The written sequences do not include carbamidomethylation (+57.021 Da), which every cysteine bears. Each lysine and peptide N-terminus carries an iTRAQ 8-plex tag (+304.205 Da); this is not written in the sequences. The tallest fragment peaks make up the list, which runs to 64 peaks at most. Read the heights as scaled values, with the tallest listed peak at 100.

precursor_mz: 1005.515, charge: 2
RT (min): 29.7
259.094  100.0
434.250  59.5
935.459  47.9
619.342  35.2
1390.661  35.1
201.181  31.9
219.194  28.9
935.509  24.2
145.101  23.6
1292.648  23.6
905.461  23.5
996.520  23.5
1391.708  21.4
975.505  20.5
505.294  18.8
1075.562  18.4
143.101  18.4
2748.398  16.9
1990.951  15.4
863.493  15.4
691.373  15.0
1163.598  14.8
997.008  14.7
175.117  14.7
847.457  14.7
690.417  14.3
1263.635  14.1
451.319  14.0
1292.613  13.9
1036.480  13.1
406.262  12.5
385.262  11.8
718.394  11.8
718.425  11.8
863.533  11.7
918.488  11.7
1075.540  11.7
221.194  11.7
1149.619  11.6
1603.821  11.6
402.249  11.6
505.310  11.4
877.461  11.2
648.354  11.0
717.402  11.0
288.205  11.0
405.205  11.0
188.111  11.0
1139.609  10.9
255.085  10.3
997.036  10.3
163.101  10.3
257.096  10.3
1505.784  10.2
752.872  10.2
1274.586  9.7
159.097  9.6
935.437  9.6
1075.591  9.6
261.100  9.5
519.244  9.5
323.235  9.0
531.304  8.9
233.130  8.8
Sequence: EANVELDSMVSENLR
Confidence: firm, 99%
Lower-ranked matches: nothing close
Formula: C76[13C]7H140N23[15N]O31S; Calculated mass: 2009.0042 Da; Intensity explained: 33%; Bond coverage: 10 of 14; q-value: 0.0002; Neutral mass: 2009.015 Da; Residues the ladder does not order: L6-D7, S8-M9, V10-E12
Fragment ions:
259.094  100.0 <unknown>
434.250  59.5 <b1>
935.459  47.9 <y8>
619.342  35.2 <b3>
1390.661  35.1 <unknown>
201.181  31.9 <unknown>
219.194  28.9 <unknown>
935.509  24.2 <unknown>
145.101  23.6 <unknown>
1292.648  23.6 <unknown>
905.461  23.5 <unknown>
996.520  23.5 <precursor-H2O++>
1391.708  21.4 <y12>
975.505  20.5 <unknown>
505.294  18.8 <b2>
1075.562  18.4 <b7>
143.101  18.4 <unknown>
2748.398  16.9 <unknown>
1990.951  15.4 <unknown>
863.493  15.4 <unknown>
691.373  15.0 <unknown>
1163.598  14.8 <unknown>
997.008  14.7 <precursor-NH3++>
175.117  14.7 <y1>
847.457  14.7 <b5>
690.417  14.3 <a4>
1263.635  14.1 <unknown>
451.319  14.0 <unknown>
1292.613  13.9 <y11>
1036.480  13.1 <unknown>
406.262  12.5 <a1>
385.262  11.8 <unknown>
718.394  11.8 <b4>
718.425  11.8 <unknown>
863.533  11.7 <unknown>
918.488  11.7 <unknown>
1075.540  11.7 <unknown>
221.194  11.7 <unknown>
1149.619  11.6 <unknown>
1603.821  11.6 <unknown>
402.249  11.6 <y3>
505.310  11.4 <unknown>
877.461  11.2 <unknown>
648.354  11.0 <unknown>
717.402  11.0 <y6>
288.205  11.0 <y2>
405.205  11.0 <unknown>
188.111  11.0 <unknown>
1139.609  10.9 <unknown>
255.085  10.3 <unknown>
997.036  10.3 <unknown>
163.101  10.3 <unknown>
257.096  10.3 <unknown>
1505.784  10.2 <unknown>
752.872  10.2 <unknown>
1274.586  9.7 <y11-H2O>
159.097  9.6 <unknown>
935.437  9.6 <unknown>
1075.591  9.6 <unknown>
261.100  9.5 <unknown>
519.244  9.5 <unknown>
323.235  9.0 <unknown>
531.304  8.9 <unknown>
233.130  8.8 <unknown>

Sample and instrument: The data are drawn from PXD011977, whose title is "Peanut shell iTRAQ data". The sample under study is from Arachis hypogaea. Experimental condition: run type: fraction series; material: shell; extract: high-pH reversed-phase peptide fraction; itraq channels: mixed treatment conditions. The protease here was trypsin. MS/MS acquired on TripleTOF 5600.